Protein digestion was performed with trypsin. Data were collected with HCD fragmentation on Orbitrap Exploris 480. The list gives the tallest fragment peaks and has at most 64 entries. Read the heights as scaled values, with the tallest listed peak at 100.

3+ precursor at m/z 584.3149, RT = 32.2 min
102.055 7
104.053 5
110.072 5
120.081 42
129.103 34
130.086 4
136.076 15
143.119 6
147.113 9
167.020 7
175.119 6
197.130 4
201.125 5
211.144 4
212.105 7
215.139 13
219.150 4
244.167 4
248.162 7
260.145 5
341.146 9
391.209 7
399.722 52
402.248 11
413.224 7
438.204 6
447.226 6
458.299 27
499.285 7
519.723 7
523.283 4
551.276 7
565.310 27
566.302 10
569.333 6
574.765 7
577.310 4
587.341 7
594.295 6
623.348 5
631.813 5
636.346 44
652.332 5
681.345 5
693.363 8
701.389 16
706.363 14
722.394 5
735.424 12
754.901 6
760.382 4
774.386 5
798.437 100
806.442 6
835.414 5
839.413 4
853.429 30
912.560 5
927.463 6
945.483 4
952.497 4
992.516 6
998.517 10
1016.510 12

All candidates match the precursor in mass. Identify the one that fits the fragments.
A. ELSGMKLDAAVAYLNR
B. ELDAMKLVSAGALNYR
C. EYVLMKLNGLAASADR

A (ELSGMKLDAAVAYLNR).

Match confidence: 0.98
Labelled peaks: 102.055 -> a1, 104.053 -> immonium M, 136.076 -> immonium Y, 175.119 -> y1, 215.139 -> a2, 402.248 -> y3, 565.310 -> y4, 636.346 -> y5, 735.424 -> y6, 754.901 -> y14^2+, 806.442 -> y7, 927.463 -> b9-18, 945.483 -> b9, 992.516 -> y9, 1016.510 -> b10
Likely interfering peptide: MKFGIEFVPNEPITK, charge 3, m/z 583.98; its peaks: 147.113 -> y1, 248.162 -> y2, 260.145 -> b2, 458.299 -> y4, 587.341 -> y5, 706.363 -> b6, 798.437 -> y7, 853.429 -> b7, 952.497 -> b8